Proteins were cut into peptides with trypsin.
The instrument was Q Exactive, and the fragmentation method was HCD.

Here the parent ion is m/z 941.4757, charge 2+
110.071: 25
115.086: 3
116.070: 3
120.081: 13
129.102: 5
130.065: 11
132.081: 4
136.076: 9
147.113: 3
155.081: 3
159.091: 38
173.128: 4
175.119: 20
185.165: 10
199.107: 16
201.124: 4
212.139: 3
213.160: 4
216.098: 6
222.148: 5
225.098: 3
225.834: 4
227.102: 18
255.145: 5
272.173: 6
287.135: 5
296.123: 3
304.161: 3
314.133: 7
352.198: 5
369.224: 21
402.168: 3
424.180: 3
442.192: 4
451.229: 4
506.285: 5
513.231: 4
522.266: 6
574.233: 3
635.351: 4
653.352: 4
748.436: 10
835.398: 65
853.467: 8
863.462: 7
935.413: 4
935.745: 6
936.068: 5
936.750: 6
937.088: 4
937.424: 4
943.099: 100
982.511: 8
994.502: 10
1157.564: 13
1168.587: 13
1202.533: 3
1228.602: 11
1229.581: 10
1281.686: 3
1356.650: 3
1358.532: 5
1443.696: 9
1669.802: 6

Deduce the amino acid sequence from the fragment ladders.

At charge 2+, a precursor m/z of 941.4757 gives a neutral mass of 1880.937 Da.

y-ion series, C-terminus onward, starting at 19.018 (water plus a proton):
y1 175.119: +156.101 = R
y2 304.161: +129.042 = E
y3 451.229: +147.068 = F
y4 522.266: +71.037 = A
y5 635.351: +113.085 = L/I
y6 748.436: +113.085 = L/I
y7 863.462: +115.026 = D
y8 994.502: +131.040 = M
y9 1157.564: +163.062 = Y
y10 1228.602: +71.038 = A
y11 1356.650: +128.048 = Q
y12 1443.696: +87.046 = S
y14 1669.802: +226.106 = perhaps E + P (order unknown)
MH+ - last y ion: 212.14 = perhaps L/I + V (order unknown)

Result: [gap 212.14][gap 226.106]SQAYMDLLAFER, incomplete where a mass is shown. Read L as L or I.

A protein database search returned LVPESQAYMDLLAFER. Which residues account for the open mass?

212.14 = LV (calculated 212.152)
226.106 = PE (calculated 226.095)
Peptide mass: 1880.934 Da (calculated).

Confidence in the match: high, 99%
Peak identities:
mz,ion
175.119,y1
304.161,y2
451.229,y3
522.266,y4
635.351,y5
748.436,y6
863.462,y7
994.502,y8
1157.564,y9
1228.602,y10
1356.650,y11
1443.696,y12
1669.802,y14
835.398,y14^2
213.160,b2
287.135,y2-NH3
1229.581,b11-H2O
185.165,a2
296.123,int. PES-H2O
314.133,int. PES
442.192,int. PESQ
513.231,int. PESQA
120.081,F immonium
136.076,Y immonium